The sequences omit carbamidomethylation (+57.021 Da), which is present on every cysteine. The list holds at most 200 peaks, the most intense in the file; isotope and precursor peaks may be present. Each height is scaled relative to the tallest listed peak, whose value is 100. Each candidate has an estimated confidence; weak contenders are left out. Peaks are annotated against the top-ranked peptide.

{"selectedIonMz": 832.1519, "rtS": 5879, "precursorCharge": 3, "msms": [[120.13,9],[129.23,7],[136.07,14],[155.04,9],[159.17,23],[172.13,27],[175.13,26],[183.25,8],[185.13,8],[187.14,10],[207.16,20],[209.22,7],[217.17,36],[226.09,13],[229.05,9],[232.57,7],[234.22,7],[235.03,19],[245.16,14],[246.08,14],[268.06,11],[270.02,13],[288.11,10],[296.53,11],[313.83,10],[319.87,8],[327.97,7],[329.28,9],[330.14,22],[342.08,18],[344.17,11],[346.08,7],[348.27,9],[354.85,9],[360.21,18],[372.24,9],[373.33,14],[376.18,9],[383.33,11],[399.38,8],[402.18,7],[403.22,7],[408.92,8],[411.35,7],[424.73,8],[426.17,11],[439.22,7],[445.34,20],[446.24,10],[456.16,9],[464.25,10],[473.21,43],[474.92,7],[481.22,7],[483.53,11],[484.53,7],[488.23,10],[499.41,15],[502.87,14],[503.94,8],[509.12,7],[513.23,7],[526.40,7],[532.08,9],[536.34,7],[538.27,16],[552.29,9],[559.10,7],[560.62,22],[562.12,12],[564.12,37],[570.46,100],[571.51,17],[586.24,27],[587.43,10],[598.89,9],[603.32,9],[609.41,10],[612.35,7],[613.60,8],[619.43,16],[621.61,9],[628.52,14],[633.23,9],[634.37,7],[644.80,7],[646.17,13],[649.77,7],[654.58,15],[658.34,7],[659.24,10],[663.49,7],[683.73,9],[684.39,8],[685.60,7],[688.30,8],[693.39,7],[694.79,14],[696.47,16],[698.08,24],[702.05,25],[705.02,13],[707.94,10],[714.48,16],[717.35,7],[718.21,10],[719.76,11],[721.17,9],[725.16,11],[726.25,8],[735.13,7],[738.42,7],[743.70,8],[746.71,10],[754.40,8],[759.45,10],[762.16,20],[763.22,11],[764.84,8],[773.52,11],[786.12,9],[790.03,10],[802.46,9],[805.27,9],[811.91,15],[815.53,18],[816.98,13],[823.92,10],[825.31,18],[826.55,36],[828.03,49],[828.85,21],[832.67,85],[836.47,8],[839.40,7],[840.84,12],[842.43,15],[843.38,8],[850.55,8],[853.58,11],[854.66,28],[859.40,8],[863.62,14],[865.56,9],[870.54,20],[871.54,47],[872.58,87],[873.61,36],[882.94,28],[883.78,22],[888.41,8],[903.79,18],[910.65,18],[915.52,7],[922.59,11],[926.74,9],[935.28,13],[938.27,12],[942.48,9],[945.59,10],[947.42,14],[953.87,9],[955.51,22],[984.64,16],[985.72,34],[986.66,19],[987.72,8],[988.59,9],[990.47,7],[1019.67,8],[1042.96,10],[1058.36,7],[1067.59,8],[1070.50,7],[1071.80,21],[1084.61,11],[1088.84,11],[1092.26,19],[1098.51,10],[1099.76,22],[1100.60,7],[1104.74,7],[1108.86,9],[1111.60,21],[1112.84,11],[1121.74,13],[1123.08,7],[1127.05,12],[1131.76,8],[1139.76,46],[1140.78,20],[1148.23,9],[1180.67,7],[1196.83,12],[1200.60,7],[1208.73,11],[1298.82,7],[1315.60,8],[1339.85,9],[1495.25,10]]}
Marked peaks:
175.13: y1
613.60: y5
815.53: y7
872.58: y8
985.72: y9
1139.76: y11
570.46: y11²⁺
245.16: b2
360.21: b3
473.21: b4
842.43: b7
621.61: b11²⁺
811.91: b15²⁺
217.17: a2
696.47: b6-H2O or y6-H2O
714.48: y6 or b6
955.51: b8 or y18²⁺
826.55: precursor-H2O³⁺
843.38: b7 isotope
873.61: y8 isotope
986.66: y9 isotope
1140.78: y11 isotope
Best hit: MIDIIKQIQASNPGLGTTIIVLR
Probability correct: 0.99
Competing matches: n/a
Mods: none; Molecular formula: C111H196N30O32S; Error: -0.6 ppm; Matched intensity: 23%; Bonds covered: 11 of 22; Neutral mass: 2493.434 Da

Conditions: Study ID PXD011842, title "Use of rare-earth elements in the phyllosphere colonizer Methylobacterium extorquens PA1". The sample was sourced from Methylorubrum extorquens PA1. Sample details: strain: PA1; material: bacterial cells. Proteins were cut into peptides with trypsin. The peptide ions were fragmented by HCD; the mass spectrometer was Orbitrap Fusion. Low-resolution MS/MS; allow 0.5 m/z on fragment masses.